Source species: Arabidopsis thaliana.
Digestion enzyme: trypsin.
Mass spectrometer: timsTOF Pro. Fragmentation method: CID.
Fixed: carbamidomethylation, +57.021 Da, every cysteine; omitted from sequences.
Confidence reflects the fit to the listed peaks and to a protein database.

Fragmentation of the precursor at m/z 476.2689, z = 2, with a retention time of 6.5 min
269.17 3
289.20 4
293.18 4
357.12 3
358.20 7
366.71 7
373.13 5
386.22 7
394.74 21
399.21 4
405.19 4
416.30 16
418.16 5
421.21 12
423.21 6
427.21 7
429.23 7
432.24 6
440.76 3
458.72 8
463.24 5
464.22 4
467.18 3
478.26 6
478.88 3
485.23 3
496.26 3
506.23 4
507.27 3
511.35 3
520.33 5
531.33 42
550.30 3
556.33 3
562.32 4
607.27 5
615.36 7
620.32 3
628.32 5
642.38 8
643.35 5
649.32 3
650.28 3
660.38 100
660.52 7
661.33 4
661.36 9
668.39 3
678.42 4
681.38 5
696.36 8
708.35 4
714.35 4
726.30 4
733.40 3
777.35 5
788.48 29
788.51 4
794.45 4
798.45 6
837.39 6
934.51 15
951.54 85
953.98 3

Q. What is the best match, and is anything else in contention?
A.
1. YKEDIKR [95%]

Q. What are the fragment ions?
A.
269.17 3 unknown
289.20 4 unknown
293.18 4 unknown
357.12 3 unknown
358.20 7 unknown
366.71 7 unknown
373.13 5 unknown
386.22 7 y6-NH3++
394.74 21 y6++
399.21 4 unknown
405.19 4 unknown
416.30 16 y3
418.16 5 unknown
421.21 12 b3
423.21 6 unknown
427.21 7 unknown
429.23 7 unknown
432.24 6 unknown
440.76 3 unknown
458.72 8 unknown
463.24 5 unknown
464.22 4 unknown
467.18 3 unknown
478.26 6 unknown
478.88 3 unknown
485.23 3 unknown
496.26 3 unknown
506.23 4 unknown
507.27 3 unknown
511.35 3 unknown
520.33 5 unknown
531.33 42 y4
550.30 3 unknown
556.33 3 unknown
562.32 4 unknown
607.27 5 unknown
615.36 7 unknown
620.32 3 unknown
628.32 5 unknown
642.38 8 unknown
643.35 5 y5-NH3
649.32 3 b5
650.28 3 unknown
660.38 100 y5
660.52 7 unknown
661.33 4 unknown
661.36 9 unknown
668.39 3 unknown
678.42 4 unknown
681.38 5 unknown
696.36 8 unknown
708.35 4 unknown
714.35 4 unknown
726.30 4 unknown
733.40 3 unknown
777.35 5 unknown
788.48 29 y6
788.51 4 unknown
794.45 4 unknown
798.45 6 unknown
837.39 6 unknown
934.51 15 unknown
951.54 85 parent
953.98 3 unknown

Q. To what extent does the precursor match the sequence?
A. Error +5.0 ppm vs. calculated m/z 476.2665.

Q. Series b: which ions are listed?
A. b3 and b5.